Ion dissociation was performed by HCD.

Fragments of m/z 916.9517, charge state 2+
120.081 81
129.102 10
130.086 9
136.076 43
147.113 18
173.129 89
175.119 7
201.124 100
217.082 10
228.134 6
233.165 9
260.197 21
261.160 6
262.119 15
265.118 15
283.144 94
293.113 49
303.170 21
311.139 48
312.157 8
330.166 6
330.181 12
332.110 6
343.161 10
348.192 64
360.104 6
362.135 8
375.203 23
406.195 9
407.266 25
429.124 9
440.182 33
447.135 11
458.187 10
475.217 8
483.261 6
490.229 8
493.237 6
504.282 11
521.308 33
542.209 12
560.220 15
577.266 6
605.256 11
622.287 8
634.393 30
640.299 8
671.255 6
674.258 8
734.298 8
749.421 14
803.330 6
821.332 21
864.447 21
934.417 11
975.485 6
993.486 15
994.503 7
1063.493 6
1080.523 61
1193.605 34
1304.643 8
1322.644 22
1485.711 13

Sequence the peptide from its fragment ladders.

Given a precursor m/z of 916.9517 and a charge of 2+, the neutral mass equals 1831.889 Da.

The y series is read from the C-terminus and starts from water plus a proton (19.018):
y1 147.113: +128.095 = K
y2 260.197: +113.084 = L/I
y3 407.266: +147.069 = F
y4 521.308: +114.042 = N
y5 634.393: +113.085 = L/I
y6 749.421: +115.028 = D
y7 864.447: +115.026 = perhaps D
y8 993.486: +129.039 = E
y9 1080.523: +87.037 = S
y10 1193.605: +113.082 = L/I
y11 1322.644: +129.039 = E
y12 1485.711: +163.067 = Y
Remaining mass between the last y ion and MH+: 347.19 = a stretch that the mass alone does not identify

For the b series, read from the N-terminus and start from a proton (1.007):
b2 201.124: +200.117 = a gap (could be L/I + S, or T + V, in either order)
b3 348.192: +147.068 = F
b5 640.299: +292.107 = a gap (could be E + Y, in either order)

From these steps alone: [gap 200.117]FYELSE[gap 115.026]DLNFLK. L is written for L/I.

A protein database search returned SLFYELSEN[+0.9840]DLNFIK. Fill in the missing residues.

SL accounts for the 200.117 gap (calc. 200.116).
N[+0.9840] accounts for the 115.026 gap (calc. 115.027).
Calculated mass 1831.888 Da; observed 1831.889 Da.

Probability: 0.99
Peak assignments: {"F immonium": 120.081, "y1-H2O+": 129.102, "y1-NH3+": 130.086, "Y immonium": 136.076, "y1+": 147.113, "a2+": 173.129, "b2+": 201.124, "int(SE)": 217.082, "int(LN)": 228.134, "int(LF-CO)": 233.165, "y2+": 260.197, "int(LF)": 261.160, "int(NF)": 262.119, "int(YE-CO)": 265.118, "int(FY-CO)": 283.144, "int(YE)": 293.113, "int(FY)": 311.139, "int(ELS-H2O)": 312.157, "int(ELS)": 330.166, "b3-H2O+": 330.181, "int(SEN[+0.9840])": 332.110, "int(DLN)": 343.161, "b3+": 348.192, "int(EN[+0.9840]D)": 360.104, "int(LNF)": 375.203, "int(YEL)": 406.195, "y3+": 407.266, "int(FYE)": 440.182, "int(SEN[+0.9840]D)": 447.135, "int(N[+0.9840]DLN)": 458.187, "int(DLNF)": 490.229, "y4-NH3+": 504.282, "y4+": 521.308, "b5-H2O+": 622.287, "y5+": 634.393, "b5+": 640.299, "y6+": 749.421, "y7+": 864.447, "y8-H2O+": 975.485, "y8+": 993.486, "y9-NH3+": 1063.493, "y9+": 1080.523, "y10+": 1193.605, "y11-H2O+": 1304.643, "y11+": 1322.644, "y12+": 1485.711}